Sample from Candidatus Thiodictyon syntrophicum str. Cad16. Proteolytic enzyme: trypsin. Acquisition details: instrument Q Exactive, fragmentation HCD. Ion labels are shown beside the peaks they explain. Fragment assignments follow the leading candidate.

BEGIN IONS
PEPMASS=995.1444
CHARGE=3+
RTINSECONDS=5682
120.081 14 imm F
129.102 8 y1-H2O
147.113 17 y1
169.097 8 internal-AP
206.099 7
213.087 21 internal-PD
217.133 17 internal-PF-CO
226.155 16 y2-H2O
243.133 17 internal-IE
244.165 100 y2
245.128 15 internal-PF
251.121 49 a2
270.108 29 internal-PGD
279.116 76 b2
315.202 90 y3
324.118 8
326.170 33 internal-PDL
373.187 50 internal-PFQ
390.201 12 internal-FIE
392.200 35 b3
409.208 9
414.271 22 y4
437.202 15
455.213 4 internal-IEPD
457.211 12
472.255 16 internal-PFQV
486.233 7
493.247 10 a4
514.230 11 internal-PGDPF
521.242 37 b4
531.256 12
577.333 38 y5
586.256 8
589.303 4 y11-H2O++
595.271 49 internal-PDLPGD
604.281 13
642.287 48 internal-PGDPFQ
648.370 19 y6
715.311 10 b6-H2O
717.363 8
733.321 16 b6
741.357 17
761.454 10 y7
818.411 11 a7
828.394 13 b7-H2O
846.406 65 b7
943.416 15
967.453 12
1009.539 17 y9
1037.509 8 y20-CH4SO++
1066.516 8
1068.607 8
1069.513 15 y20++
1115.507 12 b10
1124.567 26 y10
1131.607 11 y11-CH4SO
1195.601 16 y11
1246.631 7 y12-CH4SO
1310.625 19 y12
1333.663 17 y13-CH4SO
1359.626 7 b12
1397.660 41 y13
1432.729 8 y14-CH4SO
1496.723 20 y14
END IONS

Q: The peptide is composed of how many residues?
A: Residues: 27.

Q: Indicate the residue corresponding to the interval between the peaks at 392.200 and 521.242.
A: The step is 129.042; glutamate (E) has residue mass 129.043 and matches it.

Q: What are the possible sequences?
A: MFIEPDLPGDPFQVSDADTM(ox)LAYVAPK
Probability: 99%